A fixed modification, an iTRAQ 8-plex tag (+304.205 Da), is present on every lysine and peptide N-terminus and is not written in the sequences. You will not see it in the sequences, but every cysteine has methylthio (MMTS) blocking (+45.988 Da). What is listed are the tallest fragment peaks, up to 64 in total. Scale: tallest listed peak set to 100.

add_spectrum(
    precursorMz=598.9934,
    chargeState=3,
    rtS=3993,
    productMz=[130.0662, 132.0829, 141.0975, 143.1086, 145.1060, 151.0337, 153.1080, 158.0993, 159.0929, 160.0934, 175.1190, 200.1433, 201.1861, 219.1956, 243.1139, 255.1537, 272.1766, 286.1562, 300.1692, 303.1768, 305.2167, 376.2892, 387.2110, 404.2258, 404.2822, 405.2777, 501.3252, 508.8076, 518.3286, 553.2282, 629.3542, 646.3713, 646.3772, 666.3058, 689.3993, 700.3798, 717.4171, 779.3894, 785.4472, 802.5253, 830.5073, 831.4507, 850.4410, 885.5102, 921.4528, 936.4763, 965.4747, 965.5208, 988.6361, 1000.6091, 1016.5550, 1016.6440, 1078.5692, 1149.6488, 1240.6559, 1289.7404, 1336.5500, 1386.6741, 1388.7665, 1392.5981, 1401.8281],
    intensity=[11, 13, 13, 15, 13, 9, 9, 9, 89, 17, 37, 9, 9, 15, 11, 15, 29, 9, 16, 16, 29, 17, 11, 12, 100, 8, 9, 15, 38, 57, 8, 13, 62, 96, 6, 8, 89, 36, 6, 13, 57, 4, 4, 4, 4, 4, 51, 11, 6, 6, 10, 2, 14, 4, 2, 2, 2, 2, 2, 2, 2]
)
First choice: VNQAIWLLCTGAR
Certainty: 0.99
Other contenders: nothing close
PTMs: only the fixed ones
Elemental formula: C72[13C]7H131N22[15N]O20S2
Calculated mass: 1793.9587 Da
Mass error: -0.2 ppm
Matched intensity: 71%
From protein: Small ribosomal subunit protein uS7 (RPS5, P46782)
Measured neutral mass: 1793.958 Da
Residues the ladder does not order: G11-A12
Marked peaks: y1 175.12; y3 303.18; y4 404.23; y5 553.23; y6 666.31; y7 779.39; y8 965.47; y9 1078.57; b1 404.28; b2 518.33; b3 646.38; b4 717.42; b5 830.51; y3-17 286.16; b3-17 629.35; b4-17 700.38; a1 376.29; IW-28 internal 272.18; IW internal 300.17; W immonium 159.09

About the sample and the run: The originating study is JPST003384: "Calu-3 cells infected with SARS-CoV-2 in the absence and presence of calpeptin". Biological source: Homo sapiens. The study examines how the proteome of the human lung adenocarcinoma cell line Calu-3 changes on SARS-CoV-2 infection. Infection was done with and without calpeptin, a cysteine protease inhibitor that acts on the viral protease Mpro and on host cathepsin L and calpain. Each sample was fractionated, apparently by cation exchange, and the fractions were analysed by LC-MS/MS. Recorded for this sample: strain: Calu-3; material: cells. The sample was digested using trypsin. The experiment used TripleTOF 5600 as its mass spectrometer.